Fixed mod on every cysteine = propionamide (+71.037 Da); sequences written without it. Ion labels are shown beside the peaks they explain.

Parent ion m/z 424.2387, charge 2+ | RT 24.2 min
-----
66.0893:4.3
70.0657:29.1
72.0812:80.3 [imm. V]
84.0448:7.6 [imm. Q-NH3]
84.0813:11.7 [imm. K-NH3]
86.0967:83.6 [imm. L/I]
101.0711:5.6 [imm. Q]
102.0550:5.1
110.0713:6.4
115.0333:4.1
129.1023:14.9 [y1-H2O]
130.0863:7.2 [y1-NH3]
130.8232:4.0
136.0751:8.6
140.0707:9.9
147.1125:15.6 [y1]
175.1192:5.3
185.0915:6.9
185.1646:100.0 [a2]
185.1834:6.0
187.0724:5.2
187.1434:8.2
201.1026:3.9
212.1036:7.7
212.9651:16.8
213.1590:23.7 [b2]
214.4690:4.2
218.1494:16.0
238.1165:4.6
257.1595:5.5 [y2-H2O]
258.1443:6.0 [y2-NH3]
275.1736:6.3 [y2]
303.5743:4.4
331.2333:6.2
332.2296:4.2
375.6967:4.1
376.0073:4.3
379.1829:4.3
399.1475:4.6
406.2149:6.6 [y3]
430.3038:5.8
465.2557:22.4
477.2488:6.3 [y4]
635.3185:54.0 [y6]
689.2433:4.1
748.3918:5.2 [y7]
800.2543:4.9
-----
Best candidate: VIGTAMQK [99%]
Mods: none
Monoisotopic mass: 846.4633 Da
Mass error: -0.6 ppm

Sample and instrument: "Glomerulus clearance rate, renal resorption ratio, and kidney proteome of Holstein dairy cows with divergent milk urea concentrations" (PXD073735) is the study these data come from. The biological source of the sample is Bos taurus. Experimental condition: strain: German Holstein; material: kidney cortex and medulla; medium: total mixed ration, 15% crude protein. Peptides were produced with trypsin as the protease. Acquisition was done on Q Exactive HF.